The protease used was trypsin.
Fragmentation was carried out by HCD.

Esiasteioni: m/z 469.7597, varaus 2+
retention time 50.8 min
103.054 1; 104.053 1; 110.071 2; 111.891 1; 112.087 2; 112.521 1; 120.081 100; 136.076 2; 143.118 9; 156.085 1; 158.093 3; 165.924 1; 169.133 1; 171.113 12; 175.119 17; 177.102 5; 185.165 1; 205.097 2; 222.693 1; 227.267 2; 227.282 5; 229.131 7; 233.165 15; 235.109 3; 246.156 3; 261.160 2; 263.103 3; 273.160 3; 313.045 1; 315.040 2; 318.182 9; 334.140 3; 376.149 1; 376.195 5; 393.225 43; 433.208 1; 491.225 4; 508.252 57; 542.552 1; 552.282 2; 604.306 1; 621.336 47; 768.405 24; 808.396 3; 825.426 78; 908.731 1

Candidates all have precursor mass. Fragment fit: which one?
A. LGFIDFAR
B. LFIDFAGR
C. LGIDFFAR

Choose A, LGFIDFAR. Count of matched b and y ions: 9 for A, 3 for B and 6 for C.

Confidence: confident
Interpreted peaks:
m/z 112.087: imm(R-NH3)
m/z 120.081: imm(F)
m/z 143.118: a2
m/z 158.093: y1-NH3
m/z 171.113: b2
m/z 175.119: y1
m/z 177.102: internal GF-CO
m/z 205.097: internal GF
m/z 229.131: y2-NH3
m/z 233.165: internal FI-CO
m/z 235.109: internal DF-CO
m/z 246.156: y2
m/z 261.160: internal FI
m/z 263.103: internal DF
m/z 318.182: b3
m/z 334.140: internal DFA
m/z 376.195: y3-NH3
m/z 393.225: y3
m/z 433.208: internal GFID
m/z 491.225: y4-NH3
m/z 508.252: y4
m/z 604.306: y5-NH3
m/z 621.336: y5
m/z 768.405: y6
m/z 808.396: y7-NH3
m/z 825.426: y7